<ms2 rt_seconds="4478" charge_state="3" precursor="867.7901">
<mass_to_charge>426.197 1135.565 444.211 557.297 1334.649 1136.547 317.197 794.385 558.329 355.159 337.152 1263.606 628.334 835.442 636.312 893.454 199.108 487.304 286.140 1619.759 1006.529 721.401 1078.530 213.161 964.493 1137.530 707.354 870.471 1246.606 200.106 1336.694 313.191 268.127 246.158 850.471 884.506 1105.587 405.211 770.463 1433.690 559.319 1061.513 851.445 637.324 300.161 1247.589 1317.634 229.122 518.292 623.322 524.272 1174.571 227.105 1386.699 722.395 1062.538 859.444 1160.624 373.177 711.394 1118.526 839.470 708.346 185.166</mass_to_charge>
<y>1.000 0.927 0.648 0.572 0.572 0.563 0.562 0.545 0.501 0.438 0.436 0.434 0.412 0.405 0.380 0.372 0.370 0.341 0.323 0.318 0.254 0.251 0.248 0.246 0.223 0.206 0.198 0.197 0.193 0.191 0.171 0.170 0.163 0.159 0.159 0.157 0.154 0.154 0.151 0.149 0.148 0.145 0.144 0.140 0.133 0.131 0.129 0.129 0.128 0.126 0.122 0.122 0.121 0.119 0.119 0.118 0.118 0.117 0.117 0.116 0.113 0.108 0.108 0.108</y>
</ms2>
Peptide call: (fo)-AVSSAIAQLLGEVAQGNENYAGIAAR
Estimated probability: 90%
Elemental formula: C111H181N33O39; Precursor error: +11.1 ppm; Share of listed intensity explained: 60%; Bonds covered: 19 of 25; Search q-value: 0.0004; Source protein: Talin-1 (TLN1, Q9Y490); Protein positions: 1097-1122; Order taken from the database: A1-V2, Q8-L10, G11-E12, G22-I23, A25-R26
Annotated peaks: b5-H2O = 426.197; y11 = 1135.565; b5 = 444.211; b6 = 557.297; y13 = 1334.649; y3 = 317.197; y6 = 558.329; b4-H2O = 355.159; y12 = 1263.606; b7 = 628.334; y8 = 835.442; b2 = 199.108; y5 = 487.304; b3 = 286.140; y16 = 1619.759; y7 = 721.401; y10 = 1078.530; y9 = 964.493; int. AQ = 200.106; b3-H2O = 268.127; y2 = 246.158; y14 = 1433.690; y10-NH3 = 1061.513; b9-H2O = 851.445; y3-NH3 = 300.161; y13-NH3 = 1317.634; b4 = 373.177; y11-NH3 = 1118.526; y14-H2O 2+ = 708.346

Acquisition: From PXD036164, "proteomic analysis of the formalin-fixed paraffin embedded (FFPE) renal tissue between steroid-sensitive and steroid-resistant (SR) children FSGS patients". Sample origin: Homo sapiens. Conditions of this sample: material: kidney biopsy, formalin-fixed paraffin-embedded; clinical group: focal segmental glomerulosclerosis (children). The peptides come from proteins digested with trypsin. Fragmentation by HCD; spectra measured on Q Exactive HF.